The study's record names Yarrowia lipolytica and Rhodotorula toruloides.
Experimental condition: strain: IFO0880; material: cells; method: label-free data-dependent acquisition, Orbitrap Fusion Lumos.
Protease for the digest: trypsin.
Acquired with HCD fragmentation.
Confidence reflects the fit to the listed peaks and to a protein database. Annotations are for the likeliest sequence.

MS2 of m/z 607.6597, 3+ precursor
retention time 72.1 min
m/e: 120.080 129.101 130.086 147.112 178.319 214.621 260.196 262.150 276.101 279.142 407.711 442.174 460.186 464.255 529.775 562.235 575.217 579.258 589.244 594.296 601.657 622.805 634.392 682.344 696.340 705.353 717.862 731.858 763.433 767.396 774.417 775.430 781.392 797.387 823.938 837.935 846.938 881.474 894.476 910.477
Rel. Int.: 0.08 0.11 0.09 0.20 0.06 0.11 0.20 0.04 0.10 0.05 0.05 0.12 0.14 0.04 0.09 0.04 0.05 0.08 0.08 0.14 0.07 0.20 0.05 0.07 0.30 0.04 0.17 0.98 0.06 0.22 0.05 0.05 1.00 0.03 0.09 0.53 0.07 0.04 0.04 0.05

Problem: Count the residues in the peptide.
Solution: 16 amino acid residues.

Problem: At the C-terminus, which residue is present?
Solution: That is lysine (K).

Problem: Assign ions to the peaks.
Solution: y(1) at 147.112, y(2) at 260.196, y(6) at 634.392, y(7) at 763.433, y(8) at 894.476, b(3)(2+) at 214.621, b(4)(2+) at 279.142, b(7)(2+) at 407.711, b(8)(2+) at 464.255, b(9)(2+) at 529.775, b(10)(2+) at 594.296, b(11)(2+) at 622.805, b(12)(2+) at 696.340, b(13)(2+) at 731.858, b(14)(2+) at 781.392, b(15)(2+) at 837.935, y(1)-18 at 129.101, y(1)-17 at 130.086, y(15)-18(2+) at 823.938, b(7)-17 at 797.387, b(8)-17 at 910.477, precursor-18(3+) at 601.657, imm F at 120.080

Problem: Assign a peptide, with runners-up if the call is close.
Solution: RRDESLGLMEGFAVLK
Reliability: near certain, 99%

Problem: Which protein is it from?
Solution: Sec7 domain-containing protein (AAT19DRAFT_13738, A0A2T0ACF8, Rhodotorula toruloides), residues 96 to 111 (not unique: other genes encoding it, 2).

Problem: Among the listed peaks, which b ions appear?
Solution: b3, b4, b7, b8, b9, b10, b11, b12, b13, b14 and b15.